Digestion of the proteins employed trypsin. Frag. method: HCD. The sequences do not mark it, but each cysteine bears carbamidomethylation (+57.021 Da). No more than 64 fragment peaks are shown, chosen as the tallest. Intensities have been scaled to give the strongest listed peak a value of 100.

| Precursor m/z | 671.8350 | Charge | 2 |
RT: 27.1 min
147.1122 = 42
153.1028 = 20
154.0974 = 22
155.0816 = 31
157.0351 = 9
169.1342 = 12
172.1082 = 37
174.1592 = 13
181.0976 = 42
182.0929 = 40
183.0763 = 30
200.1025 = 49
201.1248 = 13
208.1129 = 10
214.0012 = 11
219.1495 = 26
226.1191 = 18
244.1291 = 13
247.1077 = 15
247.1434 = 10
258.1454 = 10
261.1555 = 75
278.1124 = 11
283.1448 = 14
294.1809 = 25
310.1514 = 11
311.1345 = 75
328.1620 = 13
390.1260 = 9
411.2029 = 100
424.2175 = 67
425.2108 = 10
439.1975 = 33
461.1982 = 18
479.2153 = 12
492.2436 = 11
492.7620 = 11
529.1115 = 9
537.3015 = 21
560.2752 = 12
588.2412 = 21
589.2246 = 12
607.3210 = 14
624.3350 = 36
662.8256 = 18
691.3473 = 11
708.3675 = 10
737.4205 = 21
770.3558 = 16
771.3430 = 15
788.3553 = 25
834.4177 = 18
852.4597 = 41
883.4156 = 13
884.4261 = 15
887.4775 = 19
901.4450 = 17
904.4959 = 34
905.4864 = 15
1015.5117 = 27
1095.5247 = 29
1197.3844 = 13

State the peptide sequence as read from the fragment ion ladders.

The precursor at m/z 671.8350, charge 2+, has a neutral mass of 1341.655 Da.

The y series goes from the C-terminus, and its starting value is water plus a proton (19.018):
y1 147.1122: +128.0944 = K
y2 261.1555: +114.0433 = N
y3 424.2175: +163.0620 = Y
y4 537.3015: +113.0840 = L/I
y5 624.3350: +87.0335 = S
y6 737.4205: +113.0855 = L/I
y8 1015.5117: +278.0912 = possibly D + Y, or F + M, or M + M(+15.99) (order not shown)
Step from the final y ion to the whole peptide (MH+): 327.15 = residues left unassigned

For the b series, read from the N-terminus and start from a proton (1.007):
b2 200.1025: +199.0952 = possibly A + Q (order not shown)
b3 328.1620: +128.0595 = Q

These steps get as far as <199.0952>Q<278.0912>LSLYNK, leaving the gaps open. L = Leu or Ile.

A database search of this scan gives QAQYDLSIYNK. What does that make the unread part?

Gap 199.0952 -> QA (199.096)
Gap 278.0912 -> YD (278.090)
Total: 1341.656 Da calculated, 1341.655 Da from the precursor.

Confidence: 99%
Assigned peaks: 147.1122: y1; 172.1082: a2; 182.0929: b2-H2O; 183.0763: b2-NH3; 200.1025: b2; 201.1248: internal-LS; 244.1291: y2-NH3; 261.1555: y2; 278.1124: internal-YN; 310.1514: b3-H2O; 311.1345: b3-NH3; 328.1620: b3; 424.2175: y3; 479.2153: internal-YDLS; 537.3015: y4; 588.2412: b5-H2O; 589.2246: b5-NH3; 624.3350: y5; 662.8256: precursor-H2O 2+; 737.4205: y6; 788.3553: b7-H2O; 901.4450: b8-H2O; 1015.5117: y8